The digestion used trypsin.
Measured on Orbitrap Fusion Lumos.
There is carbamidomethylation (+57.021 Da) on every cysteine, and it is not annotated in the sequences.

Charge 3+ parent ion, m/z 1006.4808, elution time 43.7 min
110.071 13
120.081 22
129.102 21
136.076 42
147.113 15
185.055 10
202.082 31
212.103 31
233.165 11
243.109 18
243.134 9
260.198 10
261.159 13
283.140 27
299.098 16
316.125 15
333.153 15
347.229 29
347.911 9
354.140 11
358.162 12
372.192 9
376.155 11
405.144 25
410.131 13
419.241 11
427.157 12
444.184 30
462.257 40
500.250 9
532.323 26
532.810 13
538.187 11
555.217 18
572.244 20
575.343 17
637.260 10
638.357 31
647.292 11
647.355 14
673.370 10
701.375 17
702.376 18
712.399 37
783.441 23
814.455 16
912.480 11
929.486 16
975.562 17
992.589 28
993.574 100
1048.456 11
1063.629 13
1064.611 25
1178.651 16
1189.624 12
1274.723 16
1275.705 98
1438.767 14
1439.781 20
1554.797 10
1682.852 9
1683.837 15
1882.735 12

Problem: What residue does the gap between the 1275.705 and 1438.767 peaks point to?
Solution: The distance between the peaks is 163.062, which fits the residue mass of tyrosine (Y), 163.063.

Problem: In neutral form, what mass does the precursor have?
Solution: Using (m/z − 1.00728) × 3, the mass is 3016.421 Da.

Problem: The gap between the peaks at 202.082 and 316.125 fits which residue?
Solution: The interval measures 114.043 and matches asparagine (N), residue mass 114.043.

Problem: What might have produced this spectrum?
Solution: SNNQQVM(+15.99)EQFLEDYPNAPLAHIN(+0.98)SIK
Posterior probability: 0.99
Runners-up: none found

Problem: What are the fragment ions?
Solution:
imm(H)	110.071
imm(F)	120.081
y1-18	129.102
imm(Y)	136.076
y1	147.113
b2-17	185.055
b2	202.082
internal-PN	212.103
internal-FL-28	233.165
internal-NQ	243.109
internal-LE	243.134
y2	260.198
internal-FL	261.159
internal-PNA	283.140
b3-17	299.098
b3	316.125
y3	347.229
internal-LED	358.162
internal-VM(+15.99)E	376.155
internal-M(+15.99)EQ	405.144
internal-PLAH	419.241
b4-17	427.157
b4	444.184
y4	462.257
internal-PLAHI	532.323
y10^2+	532.810
b5-17	555.217
b5	572.244
y5	575.343
y12^2+	638.357
internal-PLAHIN(+0.98)	647.355
y6	712.399
y7	783.441
y9-18	975.562
y9	993.574
y10	1064.611
y11	1178.651
y12	1275.705
y13	1438.767
y13 M+1	1439.781
y15	1682.852

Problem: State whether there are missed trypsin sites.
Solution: Zero.